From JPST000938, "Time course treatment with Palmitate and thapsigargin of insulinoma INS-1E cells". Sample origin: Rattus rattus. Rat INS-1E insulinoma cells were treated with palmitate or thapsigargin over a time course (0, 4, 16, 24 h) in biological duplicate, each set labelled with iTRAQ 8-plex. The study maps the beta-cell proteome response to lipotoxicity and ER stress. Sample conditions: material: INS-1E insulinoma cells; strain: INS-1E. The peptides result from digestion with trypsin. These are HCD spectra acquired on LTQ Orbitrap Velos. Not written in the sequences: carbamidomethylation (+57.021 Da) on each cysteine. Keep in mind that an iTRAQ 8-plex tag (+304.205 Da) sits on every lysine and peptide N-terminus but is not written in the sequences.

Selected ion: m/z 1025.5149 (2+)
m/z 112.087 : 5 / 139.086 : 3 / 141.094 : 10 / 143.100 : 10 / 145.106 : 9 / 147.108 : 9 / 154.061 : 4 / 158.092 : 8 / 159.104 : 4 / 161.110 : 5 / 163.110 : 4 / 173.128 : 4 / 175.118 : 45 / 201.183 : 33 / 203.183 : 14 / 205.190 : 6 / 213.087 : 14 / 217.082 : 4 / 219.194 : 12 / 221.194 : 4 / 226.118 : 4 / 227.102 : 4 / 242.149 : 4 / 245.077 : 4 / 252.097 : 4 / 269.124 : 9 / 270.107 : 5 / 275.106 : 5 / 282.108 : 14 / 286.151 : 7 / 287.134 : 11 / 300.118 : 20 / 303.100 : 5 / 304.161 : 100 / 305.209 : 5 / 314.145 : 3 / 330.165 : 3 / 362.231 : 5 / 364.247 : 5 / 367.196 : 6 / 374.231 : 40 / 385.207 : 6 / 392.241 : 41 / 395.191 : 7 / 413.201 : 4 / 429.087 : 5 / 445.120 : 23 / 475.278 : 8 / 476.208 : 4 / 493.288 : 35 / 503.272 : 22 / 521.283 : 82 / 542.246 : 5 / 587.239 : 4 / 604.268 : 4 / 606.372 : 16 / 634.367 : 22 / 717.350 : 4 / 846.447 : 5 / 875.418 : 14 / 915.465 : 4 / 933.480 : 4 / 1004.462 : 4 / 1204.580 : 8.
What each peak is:
112.09: imm(R-NH3)
158.09: y_1-NH3
175.12: y_1
213.09: int(PD)
217.08: int(ES)
242.15: int(LQ)
245.08: int(DE)
282.11: int(PDS-H2O)
286.15: y_2-H2O
287.13: y_2-NH3
300.12: int(PDS)
304.16: y_2
305.21: tag ion
330.17: int(SIE)
364.25: a_1
392.24: b_1
413.20: int(LPDS)
476.21: y_4
493.29: a_2
503.27: b_2-H2O
521.28: b_2
542.25: int(PDSIE)
587.24: y_5-NH3
604.27: y_5
606.37: a_3
634.37: b_3
717.35: y_6
846.45: b_5
875.42: y_8
915.47: b_6-H2O
933.48: b_6
1004.46: y_9
1204.58: y_11
Plausible peptides:
#1 SELPDSIESALQGDER (99%)
Modifications: only the fixed ones
Formula: C78[13C]7H140N23[15N]O34
Mass error: -0.8 ppm
Cleavages seen: 12 of 15
Protein match: E3 ubiquitin-protein ligase (Hectd1, D3ZLS5)
Residues: 300-315
Precursor neutral mass: 2049.015 Da